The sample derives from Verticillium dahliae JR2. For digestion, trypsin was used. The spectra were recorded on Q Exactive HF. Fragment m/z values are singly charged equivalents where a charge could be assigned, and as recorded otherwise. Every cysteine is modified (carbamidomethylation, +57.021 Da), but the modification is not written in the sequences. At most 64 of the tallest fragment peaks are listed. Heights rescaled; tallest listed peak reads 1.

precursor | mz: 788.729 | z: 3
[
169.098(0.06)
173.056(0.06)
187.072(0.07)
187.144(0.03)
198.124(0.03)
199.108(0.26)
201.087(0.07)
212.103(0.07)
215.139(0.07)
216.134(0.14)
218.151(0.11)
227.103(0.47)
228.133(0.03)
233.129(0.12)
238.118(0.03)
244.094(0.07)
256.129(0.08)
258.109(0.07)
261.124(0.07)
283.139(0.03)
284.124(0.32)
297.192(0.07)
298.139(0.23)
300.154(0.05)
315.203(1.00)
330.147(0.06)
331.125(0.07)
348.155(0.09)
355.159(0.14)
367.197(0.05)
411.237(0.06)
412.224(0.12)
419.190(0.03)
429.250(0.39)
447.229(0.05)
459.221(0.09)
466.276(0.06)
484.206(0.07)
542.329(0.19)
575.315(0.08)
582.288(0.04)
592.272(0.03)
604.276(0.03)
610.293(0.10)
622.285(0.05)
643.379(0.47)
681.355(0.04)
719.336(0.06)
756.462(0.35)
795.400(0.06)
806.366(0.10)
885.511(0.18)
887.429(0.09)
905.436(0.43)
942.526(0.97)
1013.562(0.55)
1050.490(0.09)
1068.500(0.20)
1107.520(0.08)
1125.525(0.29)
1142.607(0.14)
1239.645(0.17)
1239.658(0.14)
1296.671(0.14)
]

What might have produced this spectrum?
{"GDASKPYSVYGPEAGELTLNPAK": "very high"}

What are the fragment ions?
- 169.098: int PA
- 173.056: b2
- 187.072: int DA
- 187.144: int LT-CO
- 198.124: int SK-H2O
- 199.108: int PE-CO
- 201.087: int EA
- 212.103: int NP
- 215.139: int LT
- 216.134: int SK
- 218.151: y2
- 227.103: int PE
- 228.133: int LN
- 233.129: int PY-CO
- 244.094: b3
- 258.109: int EAG
- 261.124: int PY
- 283.139: int NPA
- 284.124: int GPE
- 297.192: y3-H2O
- 298.139: int PEA
- 300.154: int GEL
- 315.203: y3
- 330.147: int PYS-H2O
- 331.125: b4
- 348.155: int PYS
- 355.159: int GPEA
- 411.237: y4-H2O
- 429.250: y4
- 459.221: b5
- 484.206: int PEAGE
- 542.329: y5
- 643.379: y6
- 719.336: b7
- 756.462: y7
- 806.366: b8
- 885.511: y8
- 887.429: b9-H2O
- 905.436: b9
- 942.526: y9
- 1013.562: y10
- 1050.490: b10-H2O
- 1068.500: b10
- 1107.520: b11-H2O
- 1125.525: b11
- 1142.607: y11
- 1239.658: y12
- 1296.671: y13

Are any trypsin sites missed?
None present.